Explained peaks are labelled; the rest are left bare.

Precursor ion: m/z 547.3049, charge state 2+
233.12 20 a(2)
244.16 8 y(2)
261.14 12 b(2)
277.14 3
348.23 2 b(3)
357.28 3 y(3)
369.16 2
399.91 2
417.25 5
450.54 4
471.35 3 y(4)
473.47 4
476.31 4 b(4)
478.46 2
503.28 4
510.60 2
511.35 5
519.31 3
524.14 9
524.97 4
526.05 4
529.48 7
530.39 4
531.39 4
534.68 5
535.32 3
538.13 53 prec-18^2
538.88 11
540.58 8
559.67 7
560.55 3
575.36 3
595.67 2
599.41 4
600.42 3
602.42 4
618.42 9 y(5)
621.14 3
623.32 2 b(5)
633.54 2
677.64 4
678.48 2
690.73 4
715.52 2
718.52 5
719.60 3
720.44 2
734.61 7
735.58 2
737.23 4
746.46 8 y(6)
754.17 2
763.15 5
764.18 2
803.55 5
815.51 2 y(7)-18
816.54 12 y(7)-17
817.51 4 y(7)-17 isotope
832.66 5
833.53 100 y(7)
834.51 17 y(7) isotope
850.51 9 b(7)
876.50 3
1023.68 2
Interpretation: FISQFNLPK, probability 0.99
Mods: none
Chemical formula: C53H80N12O13
Calculated mass: 1092.5968 Da
Explained intensity: 59%
Bond coverage: 6 of 8
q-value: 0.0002
Neutral mass: 1092.595 Da
Residues the ladder does not order: F1-I2, P8-K9

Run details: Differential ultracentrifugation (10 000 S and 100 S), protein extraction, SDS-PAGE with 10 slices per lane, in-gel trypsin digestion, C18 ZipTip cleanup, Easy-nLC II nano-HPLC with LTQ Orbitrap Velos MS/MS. The proteins had been digested by trypsin. The spectra come from LTQ Orbitrap Velos, and fragmentation was by CID. Expect fragment mass errors of up to 0.5 m/z.